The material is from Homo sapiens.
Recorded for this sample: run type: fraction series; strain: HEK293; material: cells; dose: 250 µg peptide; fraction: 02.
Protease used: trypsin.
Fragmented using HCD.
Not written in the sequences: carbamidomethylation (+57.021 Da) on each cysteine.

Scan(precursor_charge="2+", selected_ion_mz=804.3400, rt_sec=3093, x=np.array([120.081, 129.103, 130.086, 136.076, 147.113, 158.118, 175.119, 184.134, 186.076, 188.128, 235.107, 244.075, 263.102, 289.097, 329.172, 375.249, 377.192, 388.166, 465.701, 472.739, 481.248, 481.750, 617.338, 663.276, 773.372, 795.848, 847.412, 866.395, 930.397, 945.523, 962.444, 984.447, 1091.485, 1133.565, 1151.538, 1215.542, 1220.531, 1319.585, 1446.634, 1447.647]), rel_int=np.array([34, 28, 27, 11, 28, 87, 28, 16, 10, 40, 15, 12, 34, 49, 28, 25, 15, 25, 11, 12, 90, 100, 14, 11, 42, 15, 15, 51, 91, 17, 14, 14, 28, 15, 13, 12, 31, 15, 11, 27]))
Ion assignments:
m/z 147.113: y1
m/z 847.412: y7
m/z 962.444: y8
m/z 1091.485: y9
m/z 1220.531: y10
m/z 289.097: b2
m/z 388.166: b3
m/z 129.103: y1-H2O
m/z 130.086: y1-NH3
Proposed peptide: (+43.01)-MNVEEDVQEEQSK (confidence 0.99)
Mods: carbamylation on the N-terminus
Molecular formula: C63H102N18O29S
Protein match: Nucleolar protein 14 (NOP14, P78316)